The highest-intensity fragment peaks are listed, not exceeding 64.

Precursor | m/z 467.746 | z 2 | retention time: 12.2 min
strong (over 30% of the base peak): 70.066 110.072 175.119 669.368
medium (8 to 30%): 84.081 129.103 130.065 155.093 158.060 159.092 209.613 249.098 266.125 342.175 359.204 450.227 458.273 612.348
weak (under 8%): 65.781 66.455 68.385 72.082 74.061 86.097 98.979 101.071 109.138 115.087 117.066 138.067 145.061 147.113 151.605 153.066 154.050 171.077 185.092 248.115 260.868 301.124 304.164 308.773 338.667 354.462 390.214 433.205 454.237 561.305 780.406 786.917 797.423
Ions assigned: {"y1": 175.119, "y3": 359.204, "y4": 458.273, "y6": 612.348, "y7": 669.368, "y8": 797.423, "b2": 266.125, "y3-NH3": 342.175, "y8-NH3": 780.406, "y8-H2O^2+": 390.214, "b2-H2O": 248.115, "b2-NH3": 249.098, "internal PS": 185.092, "imm. P": 70.066, "imm. V": 72.082, "imm. Q": 101.071, "imm. H": 110.072}
Putative peptide: HQGPGVPSR
Confidence in the match: confident, 99%
Also possible: none
Chemical formula: C39H63N15O12
Bonds covered: 6 of 8
Precursor neutral mass: 933.477 Da

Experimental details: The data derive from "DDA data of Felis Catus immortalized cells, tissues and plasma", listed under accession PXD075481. The sample analysed here came from Felis catus. Tissue homogenized in 8 M urea, reduced (TCEP), alkylated (iodoacetamide), trypsin digested, C18 cleaned; nanoLC DDA on Q Exactive HF, mostly 4 h gradients, three replicate runs per tissue. The sample: material: brain tissue; health: healthy. The peptides come from proteins digested with trypsin. Note that the data were acquired on Q Exactive HF with HCD fragmentation.